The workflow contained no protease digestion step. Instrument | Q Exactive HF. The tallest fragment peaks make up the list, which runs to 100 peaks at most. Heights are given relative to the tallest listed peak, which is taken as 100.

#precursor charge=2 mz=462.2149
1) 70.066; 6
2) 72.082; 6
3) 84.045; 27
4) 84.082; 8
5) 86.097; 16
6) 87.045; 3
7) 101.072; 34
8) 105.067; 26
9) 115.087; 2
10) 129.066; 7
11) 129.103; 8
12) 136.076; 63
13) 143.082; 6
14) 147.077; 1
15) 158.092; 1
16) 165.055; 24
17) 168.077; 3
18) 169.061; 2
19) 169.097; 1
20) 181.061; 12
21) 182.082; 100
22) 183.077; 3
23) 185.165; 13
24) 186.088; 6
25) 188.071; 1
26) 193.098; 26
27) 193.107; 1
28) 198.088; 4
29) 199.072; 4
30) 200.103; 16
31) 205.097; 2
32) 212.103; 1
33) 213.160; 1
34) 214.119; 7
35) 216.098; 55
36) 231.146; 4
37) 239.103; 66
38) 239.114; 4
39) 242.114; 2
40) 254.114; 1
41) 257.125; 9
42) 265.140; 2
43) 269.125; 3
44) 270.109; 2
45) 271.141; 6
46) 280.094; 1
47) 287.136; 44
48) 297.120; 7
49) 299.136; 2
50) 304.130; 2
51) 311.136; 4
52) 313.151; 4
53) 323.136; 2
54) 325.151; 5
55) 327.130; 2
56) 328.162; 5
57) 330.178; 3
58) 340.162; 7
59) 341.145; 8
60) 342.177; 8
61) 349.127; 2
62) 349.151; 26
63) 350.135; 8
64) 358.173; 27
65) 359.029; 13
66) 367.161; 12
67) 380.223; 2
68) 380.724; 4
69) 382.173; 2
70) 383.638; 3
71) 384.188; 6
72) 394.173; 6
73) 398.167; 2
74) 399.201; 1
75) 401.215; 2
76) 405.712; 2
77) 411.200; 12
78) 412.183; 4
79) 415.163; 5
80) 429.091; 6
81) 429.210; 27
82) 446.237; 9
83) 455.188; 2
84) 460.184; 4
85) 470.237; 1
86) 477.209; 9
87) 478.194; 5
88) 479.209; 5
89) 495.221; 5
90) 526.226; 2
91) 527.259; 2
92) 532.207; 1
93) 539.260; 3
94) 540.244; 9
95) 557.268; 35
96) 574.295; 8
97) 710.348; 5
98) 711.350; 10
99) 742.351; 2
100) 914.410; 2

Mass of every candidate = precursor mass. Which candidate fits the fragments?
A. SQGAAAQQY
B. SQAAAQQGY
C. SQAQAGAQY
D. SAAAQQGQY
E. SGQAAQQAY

SQAAAQQGY, option B. Looking at matched b and y ions, we get 3 for A, 10 for B, 4 for C, 6 for D and 2 for E.

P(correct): 0.99
Explained peaks:
182.082 → y1
239.103 → y2
367.161 → y3
495.221 → y4
216.098 → b2
287.136 → b3
358.173 → b4
429.210 → b5
557.268 → b6
742.351 → b8
349.151 → y3-H2O
350.135 → y3-NH3
477.209 → y4-H2O
478.194 → y4-NH3
198.088 → b2-H2O
199.072 → b2-NH3
269.125 → b3-H2O
270.109 → b3-NH3
340.162 → b4-H2O
341.145 → b4-NH3
411.200 → b5-H2O
412.183 → b5-NH3
539.260 → b6-H2O
540.244 → b6-NH3
330.178 → a4
401.215 → a5
115.087 → int(AA-CO)
143.082 → int(AA)
158.092 → int(QG-CO)
186.088 → int(QG)
200.103 → int(QA)
214.119 → int(AAA)
257.125 → int(QQ)
271.141 → int(QAA)
328.162 → int(AQQ)
342.177 → int(QAAA)
399.201 → int(AAQQ)
84.045 → imm Q-NH3
101.072 → imm Q
136.076 → imm Y